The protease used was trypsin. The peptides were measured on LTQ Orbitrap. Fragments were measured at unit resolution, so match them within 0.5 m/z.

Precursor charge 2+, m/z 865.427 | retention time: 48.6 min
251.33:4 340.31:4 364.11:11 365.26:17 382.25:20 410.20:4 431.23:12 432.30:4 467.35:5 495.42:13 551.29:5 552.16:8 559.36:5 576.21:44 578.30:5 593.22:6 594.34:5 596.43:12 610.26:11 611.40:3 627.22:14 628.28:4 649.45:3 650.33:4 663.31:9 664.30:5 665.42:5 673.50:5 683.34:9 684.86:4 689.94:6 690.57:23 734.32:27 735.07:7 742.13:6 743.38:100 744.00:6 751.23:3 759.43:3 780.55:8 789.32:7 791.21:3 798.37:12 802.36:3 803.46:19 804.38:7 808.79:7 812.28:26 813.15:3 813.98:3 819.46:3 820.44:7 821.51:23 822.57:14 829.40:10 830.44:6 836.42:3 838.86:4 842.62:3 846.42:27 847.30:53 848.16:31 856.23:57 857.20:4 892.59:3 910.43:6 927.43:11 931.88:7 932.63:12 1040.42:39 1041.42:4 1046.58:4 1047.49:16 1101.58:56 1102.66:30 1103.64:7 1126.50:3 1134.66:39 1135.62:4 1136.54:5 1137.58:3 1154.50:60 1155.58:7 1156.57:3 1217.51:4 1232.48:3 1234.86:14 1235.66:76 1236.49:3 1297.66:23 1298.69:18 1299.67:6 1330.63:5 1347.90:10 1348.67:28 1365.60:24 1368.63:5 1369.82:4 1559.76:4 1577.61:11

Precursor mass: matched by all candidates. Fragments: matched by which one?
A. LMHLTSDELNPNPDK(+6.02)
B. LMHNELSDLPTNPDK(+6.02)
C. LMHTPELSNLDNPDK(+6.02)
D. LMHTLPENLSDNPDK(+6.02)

It is A, LMHLTSDELNPNPDK(+6.02). The b and y ion matches total 22 for A, 11 for B, 14 for C and 14 for D.

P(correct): 0.99
Assignments: 365.26 -> y3; 576.21 -> y5; 690.57 -> y6; 803.46 -> y7; 932.63 -> y8; 1047.49 -> y9; 1134.66 -> y10; 1235.66 -> y11; 1348.67 -> y12; 743.38 -> y13^2; 382.25 -> b3; 495.42 -> b4; 596.43 -> b5; 683.34 -> b6; 798.37 -> b7; 927.43 -> b8; 1040.42 -> b9; 1154.50 -> b10; 1365.60 -> b12; 1577.61 -> b14; 1217.51 -> y11-H2O; 1330.63 -> y12-H2O; 364.11 -> b3-H2O; 578.30 -> b5-H2O; 1136.54 -> b10-H2O; 1559.76 -> b14-H2O; 467.35 -> a4; 856.23 -> prec-H2O^2; 804.38 -> y7+i; 1041.42 -> b9+i; 1135.62 -> y10+i; 1155.58 -> b10+i; 1236.49 -> y11+i